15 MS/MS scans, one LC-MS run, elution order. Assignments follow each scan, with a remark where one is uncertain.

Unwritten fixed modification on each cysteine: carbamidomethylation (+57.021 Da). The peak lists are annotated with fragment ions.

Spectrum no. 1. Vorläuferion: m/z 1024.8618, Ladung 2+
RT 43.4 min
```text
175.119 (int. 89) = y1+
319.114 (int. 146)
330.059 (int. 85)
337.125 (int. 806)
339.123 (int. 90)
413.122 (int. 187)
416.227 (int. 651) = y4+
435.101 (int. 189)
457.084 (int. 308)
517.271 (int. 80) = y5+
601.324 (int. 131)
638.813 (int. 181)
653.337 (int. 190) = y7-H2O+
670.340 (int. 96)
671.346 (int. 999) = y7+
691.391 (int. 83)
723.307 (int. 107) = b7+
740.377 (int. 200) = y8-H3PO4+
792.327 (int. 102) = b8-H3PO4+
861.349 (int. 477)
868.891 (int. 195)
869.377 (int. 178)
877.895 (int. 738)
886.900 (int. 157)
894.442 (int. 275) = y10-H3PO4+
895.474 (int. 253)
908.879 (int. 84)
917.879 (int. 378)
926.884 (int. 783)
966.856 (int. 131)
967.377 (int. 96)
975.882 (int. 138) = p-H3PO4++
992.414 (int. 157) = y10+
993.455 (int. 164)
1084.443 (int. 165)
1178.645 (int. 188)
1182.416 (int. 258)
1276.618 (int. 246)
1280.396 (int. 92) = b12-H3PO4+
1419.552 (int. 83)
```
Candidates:
#1 SGDRSGYS[+79.9663]S[+79.9663]PGS[+79.9663]PGTPGSR	likely
#2 S[+79.9663]GDRSGYSS[+79.9663]PGS[+79.9663]PGTPGSR	long shot
Localization is not certain.

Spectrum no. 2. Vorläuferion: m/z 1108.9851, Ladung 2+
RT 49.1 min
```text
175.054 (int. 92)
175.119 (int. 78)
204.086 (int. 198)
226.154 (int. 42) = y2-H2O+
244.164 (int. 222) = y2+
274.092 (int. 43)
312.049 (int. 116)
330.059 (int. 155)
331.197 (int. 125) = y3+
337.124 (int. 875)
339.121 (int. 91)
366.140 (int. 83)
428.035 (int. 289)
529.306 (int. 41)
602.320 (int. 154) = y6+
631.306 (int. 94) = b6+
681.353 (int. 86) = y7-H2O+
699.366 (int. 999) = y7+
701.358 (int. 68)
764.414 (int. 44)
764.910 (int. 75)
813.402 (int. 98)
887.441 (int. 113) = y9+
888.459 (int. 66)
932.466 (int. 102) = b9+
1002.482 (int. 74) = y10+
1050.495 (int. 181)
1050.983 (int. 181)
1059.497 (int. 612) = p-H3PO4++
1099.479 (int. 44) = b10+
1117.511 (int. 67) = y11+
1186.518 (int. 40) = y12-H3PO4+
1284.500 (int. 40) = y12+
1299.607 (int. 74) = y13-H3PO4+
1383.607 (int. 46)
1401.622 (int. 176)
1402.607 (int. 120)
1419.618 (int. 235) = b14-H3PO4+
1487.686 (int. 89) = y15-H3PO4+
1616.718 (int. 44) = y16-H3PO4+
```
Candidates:
#1 KSASQESTLS[+79.9663]DDSTPPSSSPK as its M+1 isotope	very likely

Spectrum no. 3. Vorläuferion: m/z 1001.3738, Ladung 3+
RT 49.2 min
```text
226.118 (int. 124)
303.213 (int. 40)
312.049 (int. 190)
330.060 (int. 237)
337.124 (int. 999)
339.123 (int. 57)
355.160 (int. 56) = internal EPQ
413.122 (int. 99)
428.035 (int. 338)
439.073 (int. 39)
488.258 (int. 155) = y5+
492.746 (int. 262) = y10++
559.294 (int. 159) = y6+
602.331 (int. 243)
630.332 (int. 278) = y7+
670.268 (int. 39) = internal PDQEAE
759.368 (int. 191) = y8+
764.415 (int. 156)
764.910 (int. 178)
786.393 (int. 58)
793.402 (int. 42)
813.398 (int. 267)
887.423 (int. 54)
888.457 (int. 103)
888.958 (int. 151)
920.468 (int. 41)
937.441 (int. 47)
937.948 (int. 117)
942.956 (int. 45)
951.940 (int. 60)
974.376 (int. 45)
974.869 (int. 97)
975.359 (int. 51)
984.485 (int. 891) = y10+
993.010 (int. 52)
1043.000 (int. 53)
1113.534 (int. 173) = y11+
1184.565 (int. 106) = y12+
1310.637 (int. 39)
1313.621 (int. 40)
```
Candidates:
#1 TTES[+79.9663]GSDS[+79.9663]ES[+79.9663]KPDQEAEPQEAAGAQGR	long shot
#2 TTES[+79.9663]GS[+79.9663]DSES[+79.9663]KPDQEAEPQEAAGAQGR	long shot
#3 TTES[+79.9663]GS[+79.9663]DS[+79.9663]ESKPDQEAEPQEAAGAQGR	long shot
#4 T[+79.9663]TES[+79.9663]GSDSES[+79.9663]KPDQEAEPQEAAGAQGR	long shot
Localization is not certain.

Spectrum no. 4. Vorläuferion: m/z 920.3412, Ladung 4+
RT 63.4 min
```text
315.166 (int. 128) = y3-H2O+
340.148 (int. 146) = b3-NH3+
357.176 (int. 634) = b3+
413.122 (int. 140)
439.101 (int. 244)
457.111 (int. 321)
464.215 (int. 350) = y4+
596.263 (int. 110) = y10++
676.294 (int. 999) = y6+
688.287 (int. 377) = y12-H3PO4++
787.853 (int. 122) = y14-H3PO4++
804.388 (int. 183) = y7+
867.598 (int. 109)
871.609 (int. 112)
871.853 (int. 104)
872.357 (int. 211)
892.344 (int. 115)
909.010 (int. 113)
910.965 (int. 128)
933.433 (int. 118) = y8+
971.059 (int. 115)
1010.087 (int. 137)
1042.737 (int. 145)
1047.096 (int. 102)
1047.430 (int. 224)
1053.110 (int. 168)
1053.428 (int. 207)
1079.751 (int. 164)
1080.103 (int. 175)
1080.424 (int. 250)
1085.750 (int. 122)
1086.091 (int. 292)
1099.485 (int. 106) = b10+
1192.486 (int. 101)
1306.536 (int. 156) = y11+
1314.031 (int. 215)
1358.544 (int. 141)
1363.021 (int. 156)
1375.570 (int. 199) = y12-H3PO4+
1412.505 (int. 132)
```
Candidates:
#1 NLESEGKPEDEGS[+79.9663]T[+79.9663]EDEAKS[+79.9663]DEEEKPDMEGK	likely

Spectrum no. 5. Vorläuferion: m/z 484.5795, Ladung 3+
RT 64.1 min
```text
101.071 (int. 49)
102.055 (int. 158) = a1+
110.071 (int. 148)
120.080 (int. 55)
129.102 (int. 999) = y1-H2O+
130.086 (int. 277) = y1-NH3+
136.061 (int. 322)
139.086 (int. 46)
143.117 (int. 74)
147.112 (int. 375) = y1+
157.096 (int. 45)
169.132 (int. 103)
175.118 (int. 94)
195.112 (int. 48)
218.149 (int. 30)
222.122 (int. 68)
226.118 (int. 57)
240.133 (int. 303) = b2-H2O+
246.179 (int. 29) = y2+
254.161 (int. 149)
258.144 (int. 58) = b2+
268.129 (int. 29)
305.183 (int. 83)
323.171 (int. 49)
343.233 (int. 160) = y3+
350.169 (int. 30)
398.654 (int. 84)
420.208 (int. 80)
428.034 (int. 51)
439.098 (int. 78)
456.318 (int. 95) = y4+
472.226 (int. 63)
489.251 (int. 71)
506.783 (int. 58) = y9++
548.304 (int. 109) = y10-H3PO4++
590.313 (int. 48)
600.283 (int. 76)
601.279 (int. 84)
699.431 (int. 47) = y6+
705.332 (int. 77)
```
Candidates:
#1 EKT[+79.9663]PSEDKLPVK as its M+1 isotope	very likely

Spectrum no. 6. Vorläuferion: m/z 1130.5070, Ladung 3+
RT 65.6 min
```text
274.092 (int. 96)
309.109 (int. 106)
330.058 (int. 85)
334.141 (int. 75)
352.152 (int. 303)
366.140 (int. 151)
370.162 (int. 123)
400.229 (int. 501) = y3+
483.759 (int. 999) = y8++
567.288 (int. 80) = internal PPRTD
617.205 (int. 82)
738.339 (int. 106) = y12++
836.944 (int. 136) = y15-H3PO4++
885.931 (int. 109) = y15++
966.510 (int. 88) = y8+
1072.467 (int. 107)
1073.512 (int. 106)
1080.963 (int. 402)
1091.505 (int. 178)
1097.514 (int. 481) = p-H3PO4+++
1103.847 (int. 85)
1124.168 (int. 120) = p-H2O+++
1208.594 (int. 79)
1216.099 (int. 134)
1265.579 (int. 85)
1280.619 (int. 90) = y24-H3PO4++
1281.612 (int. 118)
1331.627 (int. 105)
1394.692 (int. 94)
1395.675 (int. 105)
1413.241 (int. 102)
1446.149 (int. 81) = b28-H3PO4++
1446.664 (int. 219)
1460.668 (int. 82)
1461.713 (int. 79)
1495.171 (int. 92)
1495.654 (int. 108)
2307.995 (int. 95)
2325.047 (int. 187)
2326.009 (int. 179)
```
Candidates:
#1 EAAQTETEGGGNSEQEPVVGERS[+79.9663]PPRTDQPR as its M+1 isotope	toss-up

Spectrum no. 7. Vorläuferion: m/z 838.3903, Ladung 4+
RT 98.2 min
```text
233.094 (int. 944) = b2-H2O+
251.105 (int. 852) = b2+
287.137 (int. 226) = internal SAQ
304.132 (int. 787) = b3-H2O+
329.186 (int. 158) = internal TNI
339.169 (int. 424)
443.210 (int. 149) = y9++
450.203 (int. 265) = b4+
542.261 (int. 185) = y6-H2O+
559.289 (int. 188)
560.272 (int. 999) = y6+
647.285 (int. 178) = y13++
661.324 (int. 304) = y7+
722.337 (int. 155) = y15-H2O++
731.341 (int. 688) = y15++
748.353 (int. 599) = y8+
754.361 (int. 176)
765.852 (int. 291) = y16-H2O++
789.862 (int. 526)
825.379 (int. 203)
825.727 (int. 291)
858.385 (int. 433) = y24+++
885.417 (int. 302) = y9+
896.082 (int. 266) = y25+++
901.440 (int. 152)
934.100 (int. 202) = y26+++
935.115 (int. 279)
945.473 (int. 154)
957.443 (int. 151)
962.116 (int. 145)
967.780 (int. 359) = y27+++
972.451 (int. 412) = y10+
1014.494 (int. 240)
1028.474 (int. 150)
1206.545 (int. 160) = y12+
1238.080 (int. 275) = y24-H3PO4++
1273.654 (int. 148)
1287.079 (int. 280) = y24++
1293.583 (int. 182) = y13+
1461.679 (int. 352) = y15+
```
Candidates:
#1 YSAQTNITDES[+79.9663]LDRKSPASSFSHSTPSGN[+0.9840]GK	toss-up

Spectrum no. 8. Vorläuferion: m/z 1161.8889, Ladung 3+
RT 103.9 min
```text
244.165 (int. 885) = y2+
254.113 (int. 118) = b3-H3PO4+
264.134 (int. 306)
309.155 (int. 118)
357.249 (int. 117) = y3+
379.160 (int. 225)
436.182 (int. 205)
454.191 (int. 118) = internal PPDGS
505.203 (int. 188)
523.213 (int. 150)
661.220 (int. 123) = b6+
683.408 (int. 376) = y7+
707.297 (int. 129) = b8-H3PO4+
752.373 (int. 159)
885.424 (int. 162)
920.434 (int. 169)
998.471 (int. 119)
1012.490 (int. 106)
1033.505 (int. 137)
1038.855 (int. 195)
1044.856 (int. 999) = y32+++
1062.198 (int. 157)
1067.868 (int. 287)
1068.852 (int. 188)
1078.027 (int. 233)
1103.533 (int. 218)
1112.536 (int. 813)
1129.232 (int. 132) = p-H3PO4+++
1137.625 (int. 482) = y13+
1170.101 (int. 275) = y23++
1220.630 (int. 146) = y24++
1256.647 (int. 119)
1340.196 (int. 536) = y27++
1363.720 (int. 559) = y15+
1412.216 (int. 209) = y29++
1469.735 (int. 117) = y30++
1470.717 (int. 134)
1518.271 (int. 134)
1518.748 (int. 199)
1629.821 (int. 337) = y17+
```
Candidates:
#1 S[+79.9663]PSPPDGSPAATPEIRVN[+0.9840]HEPEPAGGATPGATLPK	very likely

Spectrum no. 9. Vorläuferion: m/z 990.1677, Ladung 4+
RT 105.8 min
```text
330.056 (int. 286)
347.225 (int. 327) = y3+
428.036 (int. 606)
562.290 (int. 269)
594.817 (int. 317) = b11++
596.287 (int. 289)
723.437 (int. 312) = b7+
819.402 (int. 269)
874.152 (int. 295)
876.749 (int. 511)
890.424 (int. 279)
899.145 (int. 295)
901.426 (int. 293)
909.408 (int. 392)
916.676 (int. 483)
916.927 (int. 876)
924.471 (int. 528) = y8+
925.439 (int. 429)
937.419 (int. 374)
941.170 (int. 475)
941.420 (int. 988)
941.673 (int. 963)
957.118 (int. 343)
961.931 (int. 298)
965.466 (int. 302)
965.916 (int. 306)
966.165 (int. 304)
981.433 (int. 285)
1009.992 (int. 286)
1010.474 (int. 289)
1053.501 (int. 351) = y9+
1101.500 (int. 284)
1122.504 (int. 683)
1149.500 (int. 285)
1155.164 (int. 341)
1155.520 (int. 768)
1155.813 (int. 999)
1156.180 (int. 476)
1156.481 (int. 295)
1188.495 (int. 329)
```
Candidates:
#1 VAKPDLVHQEAVDKEES[+79.9663]YES[+79.9663]S[+79.9663]GEHESLTM[+15.9949]ESLK	long shot
#2 VAKPDLVHQEAVDKEES[+79.9663]Y[+79.9663]ES[+79.9663]SGEHESLTM[+15.9949]ESLK	long shot
#3 VAKPDLVHQEAVDKEES[+79.9663]Y[+79.9663]ESS[+79.9663]GEHESLTM[+15.9949]ESLK	long shot
#4 VAKPDLVHQEAVDKEESY[+79.9663]ES[+79.9663]S[+79.9663]GEHESLTM[+15.9949]ESLK	long shot
Localization is not certain.

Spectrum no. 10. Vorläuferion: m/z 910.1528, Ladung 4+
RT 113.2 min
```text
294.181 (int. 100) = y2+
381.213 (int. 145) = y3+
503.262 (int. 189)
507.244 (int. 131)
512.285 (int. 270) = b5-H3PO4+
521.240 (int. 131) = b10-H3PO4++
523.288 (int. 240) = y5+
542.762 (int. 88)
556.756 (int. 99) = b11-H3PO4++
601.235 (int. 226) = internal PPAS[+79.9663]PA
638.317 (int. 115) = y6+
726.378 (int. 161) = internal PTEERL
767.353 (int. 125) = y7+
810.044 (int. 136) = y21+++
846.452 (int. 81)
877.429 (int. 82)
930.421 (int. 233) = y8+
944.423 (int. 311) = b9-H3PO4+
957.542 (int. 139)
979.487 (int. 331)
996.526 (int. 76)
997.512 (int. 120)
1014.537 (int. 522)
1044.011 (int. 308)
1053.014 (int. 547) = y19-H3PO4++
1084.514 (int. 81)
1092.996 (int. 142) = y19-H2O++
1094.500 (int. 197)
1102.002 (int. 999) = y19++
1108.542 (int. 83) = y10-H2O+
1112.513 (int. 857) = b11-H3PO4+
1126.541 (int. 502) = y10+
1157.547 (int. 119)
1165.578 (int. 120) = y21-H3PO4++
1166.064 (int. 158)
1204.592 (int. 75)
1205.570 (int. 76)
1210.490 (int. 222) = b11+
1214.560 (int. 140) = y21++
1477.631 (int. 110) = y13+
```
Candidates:
#1 AKTQT[+79.9663]PPAS[+79.9663]PAPQPTEERLPSS[+79.9663]PVYEDAASFK	likely
#2 AKTQT[+79.9663]PPAS[+79.9663]PAPQPTEERLPS[+79.9663]SPVYEDAASFK	long shot
#3 AKT[+79.9663]QTPPAS[+79.9663]PAPQPTEERLPSS[+79.9663]PVYEDAASFK	long shot
Localization is not certain.

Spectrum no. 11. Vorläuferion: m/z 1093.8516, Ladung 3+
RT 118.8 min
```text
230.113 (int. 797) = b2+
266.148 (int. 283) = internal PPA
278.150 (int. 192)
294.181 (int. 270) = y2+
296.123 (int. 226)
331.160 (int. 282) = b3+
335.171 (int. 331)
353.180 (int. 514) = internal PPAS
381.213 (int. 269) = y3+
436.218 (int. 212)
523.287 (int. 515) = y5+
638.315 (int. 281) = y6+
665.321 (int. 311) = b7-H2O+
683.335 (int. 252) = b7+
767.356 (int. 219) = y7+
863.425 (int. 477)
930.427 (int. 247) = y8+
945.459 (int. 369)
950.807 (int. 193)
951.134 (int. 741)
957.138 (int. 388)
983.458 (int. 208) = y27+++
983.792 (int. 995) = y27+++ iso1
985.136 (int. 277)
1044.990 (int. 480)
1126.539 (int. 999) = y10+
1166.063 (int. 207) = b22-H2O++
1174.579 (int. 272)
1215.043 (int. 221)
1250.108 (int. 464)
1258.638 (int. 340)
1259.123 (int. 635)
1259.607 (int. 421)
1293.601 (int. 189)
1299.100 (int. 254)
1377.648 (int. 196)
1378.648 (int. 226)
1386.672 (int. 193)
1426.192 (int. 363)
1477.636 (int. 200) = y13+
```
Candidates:
#1 TQTPPASPAPQPTEERLPSS[+79.9663]PVYEDAASFK as its M+1 isotope	toss-up
#2 TQTPPAS[+79.9663]PAPQPTEERLPSSPVYEDAASFK as its M+1 isotope	long shot
#3 TQTPPASPAPQPTEERLPS[+79.9663]SPVYEDAASFK as its M+1 isotope	long shot
Localization is not certain.

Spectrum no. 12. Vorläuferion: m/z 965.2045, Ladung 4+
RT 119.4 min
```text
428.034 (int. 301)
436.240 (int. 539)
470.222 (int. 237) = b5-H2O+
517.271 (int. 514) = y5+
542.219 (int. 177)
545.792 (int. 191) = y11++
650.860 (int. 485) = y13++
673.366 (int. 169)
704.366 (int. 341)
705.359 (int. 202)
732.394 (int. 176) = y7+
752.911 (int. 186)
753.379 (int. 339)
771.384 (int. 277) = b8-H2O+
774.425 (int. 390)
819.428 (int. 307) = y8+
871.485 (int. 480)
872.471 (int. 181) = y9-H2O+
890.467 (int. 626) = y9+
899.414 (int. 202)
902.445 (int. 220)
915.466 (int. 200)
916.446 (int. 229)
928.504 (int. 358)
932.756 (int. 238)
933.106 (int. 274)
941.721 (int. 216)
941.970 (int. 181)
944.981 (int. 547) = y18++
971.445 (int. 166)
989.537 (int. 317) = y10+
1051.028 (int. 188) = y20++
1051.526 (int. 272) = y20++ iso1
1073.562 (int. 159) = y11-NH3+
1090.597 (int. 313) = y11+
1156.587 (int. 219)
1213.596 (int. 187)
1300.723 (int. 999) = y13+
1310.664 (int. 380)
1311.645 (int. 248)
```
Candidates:
#1 TAESVTSLPSQNNGTTS[+79.9663]PDPFESQPLTVASSKPSSAR as its M+2 isotope	long shot
#2 TAES[+79.9663]VTSLPSQNNGTTSPDPFESQPLTVASSKPSSAR as its M+2 isotope	long shot
#3 TAESVTS[+79.9663]LPSQNNGTTSPDPFESQPLTVASSKPSSAR as its M+2 isotope	long shot
#4 T[+79.9663]AESVTSLPSQNNGTTSPDPFESQPLTVASSKPSSAR as its M+2 isotope	long shot
Localization is not certain.

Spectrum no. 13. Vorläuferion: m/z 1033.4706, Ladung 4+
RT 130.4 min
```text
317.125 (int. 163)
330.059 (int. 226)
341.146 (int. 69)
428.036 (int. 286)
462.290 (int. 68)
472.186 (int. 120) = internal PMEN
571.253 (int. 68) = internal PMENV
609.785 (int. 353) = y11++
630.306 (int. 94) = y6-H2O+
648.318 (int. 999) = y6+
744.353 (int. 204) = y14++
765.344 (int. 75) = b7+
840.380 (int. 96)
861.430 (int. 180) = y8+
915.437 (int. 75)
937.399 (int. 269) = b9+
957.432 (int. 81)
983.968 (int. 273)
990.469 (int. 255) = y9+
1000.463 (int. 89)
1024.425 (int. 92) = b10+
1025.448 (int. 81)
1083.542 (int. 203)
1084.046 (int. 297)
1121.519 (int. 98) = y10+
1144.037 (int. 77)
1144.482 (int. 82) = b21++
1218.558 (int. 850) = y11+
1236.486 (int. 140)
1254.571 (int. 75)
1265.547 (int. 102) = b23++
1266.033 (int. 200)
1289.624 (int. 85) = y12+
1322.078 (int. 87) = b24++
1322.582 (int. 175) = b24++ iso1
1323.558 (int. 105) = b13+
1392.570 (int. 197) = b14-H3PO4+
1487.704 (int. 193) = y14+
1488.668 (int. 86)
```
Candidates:
#1 SVYSDRGGDSPDSS[+79.9663]PEEQKSVIEIPTAPMENVPSTESK as its M+1 isotope	toss-up
#2 SVYSDRGGDSPDS[+79.9663]SPEEQKSVIEIPTAPMENVPSTESK as its M+1 isotope	long shot
#3 SVYSDRGGDS[+79.9663]PDSSPEEQKSVIEIPTAPMENVPSTESK as its M+1 isotope	long shot
#4 SVYSDRGGDSPDSSPEEQKS[+79.9663]VIEIPTAPMENVPSTESK as its M+1 isotope	long shot
Localization is not certain.

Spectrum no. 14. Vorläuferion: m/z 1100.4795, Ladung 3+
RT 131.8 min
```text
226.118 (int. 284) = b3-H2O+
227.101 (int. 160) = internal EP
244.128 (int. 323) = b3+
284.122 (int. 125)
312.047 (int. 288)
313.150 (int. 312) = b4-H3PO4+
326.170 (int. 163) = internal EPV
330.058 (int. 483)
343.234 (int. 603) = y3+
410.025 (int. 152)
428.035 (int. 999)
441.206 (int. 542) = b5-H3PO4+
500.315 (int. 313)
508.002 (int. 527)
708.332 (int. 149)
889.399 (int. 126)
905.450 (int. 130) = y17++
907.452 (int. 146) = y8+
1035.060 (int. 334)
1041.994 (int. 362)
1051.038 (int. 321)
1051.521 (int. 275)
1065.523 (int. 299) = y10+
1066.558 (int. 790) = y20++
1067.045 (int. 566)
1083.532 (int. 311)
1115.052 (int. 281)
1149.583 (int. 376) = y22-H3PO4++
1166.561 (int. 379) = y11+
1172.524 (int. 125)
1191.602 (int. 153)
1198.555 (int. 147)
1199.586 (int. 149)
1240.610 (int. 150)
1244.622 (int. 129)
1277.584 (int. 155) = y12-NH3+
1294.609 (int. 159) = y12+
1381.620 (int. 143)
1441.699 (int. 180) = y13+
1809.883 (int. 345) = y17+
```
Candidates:
#1 GSVS[+79.9663]QPST[+79.9663]PS[+79.9663]PPKPTGIFQTSANSSFEPVK	toss-up
#2 GSVS[+79.9663]QPS[+79.9663]TPS[+79.9663]PPKPTGIFQTSANSSFEPVK	long shot
#3 GS[+79.9663]VSQPST[+79.9663]PS[+79.9663]PPKPTGIFQTSANSSFEPVK	long shot
Localization is not certain.

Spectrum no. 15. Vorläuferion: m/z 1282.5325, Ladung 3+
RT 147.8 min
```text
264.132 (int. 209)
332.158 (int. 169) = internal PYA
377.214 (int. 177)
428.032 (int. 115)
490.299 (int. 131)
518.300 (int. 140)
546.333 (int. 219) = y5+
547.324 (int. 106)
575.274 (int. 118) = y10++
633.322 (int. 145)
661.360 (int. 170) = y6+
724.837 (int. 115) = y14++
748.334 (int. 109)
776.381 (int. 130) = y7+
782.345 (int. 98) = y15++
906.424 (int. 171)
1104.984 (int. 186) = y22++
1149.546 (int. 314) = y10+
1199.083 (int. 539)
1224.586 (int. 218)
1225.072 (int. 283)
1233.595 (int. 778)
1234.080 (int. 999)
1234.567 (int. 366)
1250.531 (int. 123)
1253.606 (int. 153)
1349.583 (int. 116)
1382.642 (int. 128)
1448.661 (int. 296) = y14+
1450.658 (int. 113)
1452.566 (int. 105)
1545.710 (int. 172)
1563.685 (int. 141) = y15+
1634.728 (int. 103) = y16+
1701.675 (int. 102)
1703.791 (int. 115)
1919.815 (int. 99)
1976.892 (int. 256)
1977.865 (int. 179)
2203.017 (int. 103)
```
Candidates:
#1 GQPYATEWSDDESGNPFGGSEAN[+0.9840]GGANPFEDDSKGVR	toss-up

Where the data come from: Species listed for the study: Macaca mulatta and Rattus norvegicus. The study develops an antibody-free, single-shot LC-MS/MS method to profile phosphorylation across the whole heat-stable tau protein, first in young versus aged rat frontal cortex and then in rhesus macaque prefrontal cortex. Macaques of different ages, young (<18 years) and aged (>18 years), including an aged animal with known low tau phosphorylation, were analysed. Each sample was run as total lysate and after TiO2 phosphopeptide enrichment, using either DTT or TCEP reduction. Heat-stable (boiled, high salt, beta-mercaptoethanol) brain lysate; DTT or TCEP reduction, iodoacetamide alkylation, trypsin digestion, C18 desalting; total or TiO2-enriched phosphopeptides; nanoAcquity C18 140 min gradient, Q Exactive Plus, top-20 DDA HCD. Conditions of this sample: material: dorsolateral prefrontal cortex; time: 28.6 years of age; age group: aged; extract: heat-stable fraction, TiO2 phosphopeptide enrichment. Enzymatic digestion was performed using trypsin.